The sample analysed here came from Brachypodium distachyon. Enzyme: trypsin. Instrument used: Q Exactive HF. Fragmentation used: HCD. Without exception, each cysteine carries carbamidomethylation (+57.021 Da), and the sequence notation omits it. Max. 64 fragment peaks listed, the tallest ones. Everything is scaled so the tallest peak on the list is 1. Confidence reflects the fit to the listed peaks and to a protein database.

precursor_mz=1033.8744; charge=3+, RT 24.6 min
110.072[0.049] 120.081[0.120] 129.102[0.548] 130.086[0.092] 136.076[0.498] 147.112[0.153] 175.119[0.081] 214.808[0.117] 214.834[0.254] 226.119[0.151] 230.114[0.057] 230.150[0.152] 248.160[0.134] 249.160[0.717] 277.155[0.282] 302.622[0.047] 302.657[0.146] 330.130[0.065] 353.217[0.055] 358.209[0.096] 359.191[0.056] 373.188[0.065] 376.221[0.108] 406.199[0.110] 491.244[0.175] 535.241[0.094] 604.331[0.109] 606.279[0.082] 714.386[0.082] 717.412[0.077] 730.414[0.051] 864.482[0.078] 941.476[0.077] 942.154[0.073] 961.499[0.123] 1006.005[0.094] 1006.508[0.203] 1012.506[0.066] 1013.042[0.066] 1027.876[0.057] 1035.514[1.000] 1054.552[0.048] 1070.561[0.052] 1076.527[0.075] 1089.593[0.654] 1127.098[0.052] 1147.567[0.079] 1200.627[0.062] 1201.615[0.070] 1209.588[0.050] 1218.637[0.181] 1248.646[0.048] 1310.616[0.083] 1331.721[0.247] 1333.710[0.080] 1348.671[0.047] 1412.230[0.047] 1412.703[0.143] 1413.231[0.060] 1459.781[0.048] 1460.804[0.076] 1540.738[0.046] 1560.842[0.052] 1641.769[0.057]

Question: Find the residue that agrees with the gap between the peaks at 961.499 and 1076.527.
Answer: The gap equals 115.028 and corresponds to aspartate (D), which has a residue mass of 115.027.

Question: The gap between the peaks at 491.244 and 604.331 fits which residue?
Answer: gap=113.087; residue=leucine or isoleucine (L/I); residue mass=113.084

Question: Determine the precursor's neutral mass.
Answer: Take the m/z, subtract 1.00728, multiply what remains by 3, and you get 3098.601 Da.

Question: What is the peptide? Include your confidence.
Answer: YIEEANKIDAYTQTKLEPQFLLDQTK
Conf.: almost certain

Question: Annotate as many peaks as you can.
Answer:
  147.112 y1
  248.160 y2
  376.221 y3
  491.244 y4
  604.331 y5
  717.412 y6
  864.482 y7
  1089.593 y9
  1218.637 y10
  1331.721 y11
  730.414 y12 2+
  1560.842 y13
  1412.230 y24 2+
  277.155 b2
  406.199 b3
  535.241 b4
  606.279 b5
  961.499 b8
  1076.527 b9
  1147.567 b10
  1310.616 b11
  941.476 b16 2+
  1006.005 b17 2+
  1248.646 b21 2+
  129.102 y1-H2O
  130.086 y1-NH3
  230.150 y2-H2O
  358.209 y3-H2O
  359.191 y3-NH3
  1200.627 y10-H2O
  1201.615 y10-NH3
  1459.781 y25-H2O 2+
  249.160 a2
  1027.876 precursor-H2O 3+
  226.119 int PQ
  230.114 int TQ
  330.130 int EEA
  373.188 int PQF
  714.386 int PQFLLD
  120.081 Imm-F
  136.076 Imm-Y
  1006.508 b17 2+ M+1

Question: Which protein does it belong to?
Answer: GST N-terminal domain-containing protein (LOC100842990, I1H6R7), residues 270 to 295.

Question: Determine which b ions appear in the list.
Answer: b2, b3, b4, b5, b8, b9, b10, b11, b16, b17 and b21.

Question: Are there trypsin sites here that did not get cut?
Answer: 2 missed, following K7 and K15.